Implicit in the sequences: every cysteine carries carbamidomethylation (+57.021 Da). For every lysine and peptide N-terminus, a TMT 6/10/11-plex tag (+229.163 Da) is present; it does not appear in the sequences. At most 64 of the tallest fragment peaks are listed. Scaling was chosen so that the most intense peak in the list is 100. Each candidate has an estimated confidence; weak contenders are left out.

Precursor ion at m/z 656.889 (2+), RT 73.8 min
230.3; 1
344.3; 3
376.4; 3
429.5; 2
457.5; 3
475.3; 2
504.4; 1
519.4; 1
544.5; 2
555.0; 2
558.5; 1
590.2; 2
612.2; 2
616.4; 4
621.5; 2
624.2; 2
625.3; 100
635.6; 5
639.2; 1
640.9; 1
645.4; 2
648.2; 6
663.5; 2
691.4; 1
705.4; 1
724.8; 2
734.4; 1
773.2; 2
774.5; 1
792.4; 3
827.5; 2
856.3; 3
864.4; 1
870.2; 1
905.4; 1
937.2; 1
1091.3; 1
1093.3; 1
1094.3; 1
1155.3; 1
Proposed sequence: NISFM(ox)VK, very likely, 85%
Calculated monoisotopic mass: 1311.7626 Da
Matched intensity: 9%
Bonds covered: 4 of 6
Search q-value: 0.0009
Taxon: Homo sapiens
Measured neutral mass: 1311.763 Da
Labelled peaks: b1 (344.3); y1 (376.4); y2 (475.3); p-H2O++ (648.2); y5 (856.3)

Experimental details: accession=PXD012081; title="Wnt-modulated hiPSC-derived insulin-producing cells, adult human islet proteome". Sampled organism(s): Homo sapiens. Peptides were generated by digestion with trypsin. The instrument was Orbitrap Fusion, and the fragmentation method was CID. Fragment masses are of low resolution, good to about 0.5 m/z.